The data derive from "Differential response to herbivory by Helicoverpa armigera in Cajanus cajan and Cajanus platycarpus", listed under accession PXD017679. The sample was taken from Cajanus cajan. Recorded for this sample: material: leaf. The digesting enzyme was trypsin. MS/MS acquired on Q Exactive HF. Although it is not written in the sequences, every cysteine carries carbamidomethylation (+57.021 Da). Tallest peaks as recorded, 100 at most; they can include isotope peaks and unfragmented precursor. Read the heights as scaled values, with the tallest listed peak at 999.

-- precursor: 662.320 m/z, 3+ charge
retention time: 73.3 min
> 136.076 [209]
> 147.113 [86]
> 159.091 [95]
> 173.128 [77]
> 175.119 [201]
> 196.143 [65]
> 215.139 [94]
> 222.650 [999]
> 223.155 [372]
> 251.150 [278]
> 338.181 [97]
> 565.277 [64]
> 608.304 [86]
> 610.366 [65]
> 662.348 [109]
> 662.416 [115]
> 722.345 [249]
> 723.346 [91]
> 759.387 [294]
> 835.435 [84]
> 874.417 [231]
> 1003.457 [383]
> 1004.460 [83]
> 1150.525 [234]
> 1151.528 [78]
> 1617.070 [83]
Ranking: {"HILDENLFEDGNHLYR": "99%"}
Molecular formula: C88H129N25O28; Theoretical neutral mass: 1983.9439 Da; Protein's organism: Cajanus cajan; Order not shown by the fragments: H1-I2, L3-E5, G11-L14
Explained peaks:
* 1003.457 = y8
* 223.155 = a2
* 759.387 = y6
* 251.150 = b2
* 722.345 = b6
* 1150.525 = y9
* 874.417 = y7
* 136.076 = immonium Y
* 175.119 = y1
* 338.181 = y2
* 723.346 = b6 13C
* 608.304 = b5
* 835.435 = b7
* 1004.460 = y8 13C
* 1151.528 = y9 13C